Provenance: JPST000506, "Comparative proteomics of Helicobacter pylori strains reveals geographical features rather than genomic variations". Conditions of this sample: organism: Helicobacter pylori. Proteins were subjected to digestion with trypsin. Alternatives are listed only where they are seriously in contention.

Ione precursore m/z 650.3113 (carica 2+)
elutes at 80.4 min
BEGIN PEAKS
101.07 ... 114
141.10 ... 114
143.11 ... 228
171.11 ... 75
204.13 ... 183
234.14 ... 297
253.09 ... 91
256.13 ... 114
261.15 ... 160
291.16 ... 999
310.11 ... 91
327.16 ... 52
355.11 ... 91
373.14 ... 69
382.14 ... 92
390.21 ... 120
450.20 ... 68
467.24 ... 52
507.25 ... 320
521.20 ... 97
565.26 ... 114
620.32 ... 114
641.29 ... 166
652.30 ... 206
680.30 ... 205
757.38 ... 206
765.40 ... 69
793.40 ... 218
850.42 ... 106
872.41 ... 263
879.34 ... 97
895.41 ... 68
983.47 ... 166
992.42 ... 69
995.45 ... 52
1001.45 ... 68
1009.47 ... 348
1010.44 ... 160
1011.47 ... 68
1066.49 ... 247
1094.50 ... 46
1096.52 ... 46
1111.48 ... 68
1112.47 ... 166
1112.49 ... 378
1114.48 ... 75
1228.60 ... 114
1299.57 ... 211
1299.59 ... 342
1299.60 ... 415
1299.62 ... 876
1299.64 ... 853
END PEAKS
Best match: AVQEDHITDSK[+57.0215] (0.55); else AVQEDHITD[+57.0215]SK (0.15)
The doubt is over which residue is modified.
Peaks accounted for (first sequence):
291.16,y_2 +SK[+57.0215]
507.25,y_4 +TD
620.32,y_5 +I
757.38,y_6 +H
872.41,y_7 +D
1001.45,y_8 +E
565.26,y_9++ +Q
1228.60,y_10 +V
680.30,b_6
793.40,b_7 +I
1009.47,b_9 +TD
1112.49,y_9-NH3
992.42,b_9-NH3
652.30,a_6
1299.62,precursor
373.14,internal QED
382.14,internal EDH
101.07,imm(Q)